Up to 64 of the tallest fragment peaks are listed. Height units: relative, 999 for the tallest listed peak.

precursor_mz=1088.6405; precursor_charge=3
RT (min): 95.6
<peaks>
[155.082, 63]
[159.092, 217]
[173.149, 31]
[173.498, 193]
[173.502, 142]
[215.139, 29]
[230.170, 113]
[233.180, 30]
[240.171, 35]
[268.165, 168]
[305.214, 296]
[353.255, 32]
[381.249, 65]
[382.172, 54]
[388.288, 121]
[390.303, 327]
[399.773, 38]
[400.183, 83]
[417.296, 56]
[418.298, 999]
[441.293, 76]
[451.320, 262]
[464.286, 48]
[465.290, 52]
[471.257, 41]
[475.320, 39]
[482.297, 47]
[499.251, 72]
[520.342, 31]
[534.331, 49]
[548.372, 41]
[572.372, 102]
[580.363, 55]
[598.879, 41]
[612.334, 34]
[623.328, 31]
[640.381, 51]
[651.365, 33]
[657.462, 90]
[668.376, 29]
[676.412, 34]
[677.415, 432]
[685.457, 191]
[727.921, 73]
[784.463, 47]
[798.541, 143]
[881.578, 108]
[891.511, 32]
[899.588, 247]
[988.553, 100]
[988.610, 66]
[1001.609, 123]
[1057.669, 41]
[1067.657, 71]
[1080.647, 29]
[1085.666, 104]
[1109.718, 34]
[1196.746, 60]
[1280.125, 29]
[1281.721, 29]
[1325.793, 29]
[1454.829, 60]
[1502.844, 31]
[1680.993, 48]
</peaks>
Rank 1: [TMTpro]-LPGILTWPTSNVIIEESK[TMTpro]PEK[TMTpro]
Confidence: 99%
Mods: a TMTpro tag on the N-terminus, a TMTpro tag on K18 and a TMTpro tag on K21
Chemical formula: C132[13C]21H250N28[15N]6O42
Calculated mass: 3262.8999 Da
Precursor mass error: -0.1 ppm
Intensity explained: 73%
Bonds covered: 15 of 20
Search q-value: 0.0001
Order taken from the database: P2-G3, P8-V12
Annotation:
mz,ion
418.298,b1
677.415,y3
390.303,a1
305.214,cleaved tag
451.320,y1
899.588,b6
159.092,imm(W)
685.457,b4
268.165,internal-PGI
798.541,b5
881.578,b6-H2O
1085.666,b7
572.372,b3
657.462,a4
400.183,internal-PTSN
727.921,y7²⁺
499.251,internal-PTSNV
1067.657,b7-H2O
381.249,internal-PGIL
155.082,internal-PG
1196.746,y5
1454.829,y7
580.363,y2
1680.993,y9
784.463,y8²⁺
482.297,internal-PGILT
1057.669,a7
598.879,y5²⁺
612.334,internal-PTSNVI
1109.718,y4
520.342,internal-SK[TMTpro]
1281.721,y17-NH3²⁺
215.139,internal-LT
1325.793,y6
668.376,internal-PGILTW

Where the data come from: Species sampled: Rattus norvegicus. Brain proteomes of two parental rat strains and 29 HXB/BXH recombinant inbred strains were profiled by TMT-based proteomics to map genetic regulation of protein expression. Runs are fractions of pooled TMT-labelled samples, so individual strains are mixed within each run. The sample: material: whole brain. The proteins underwent trypsin digestion. The instrument was Orbitrap Fusion, and the fragmentation method was HCD.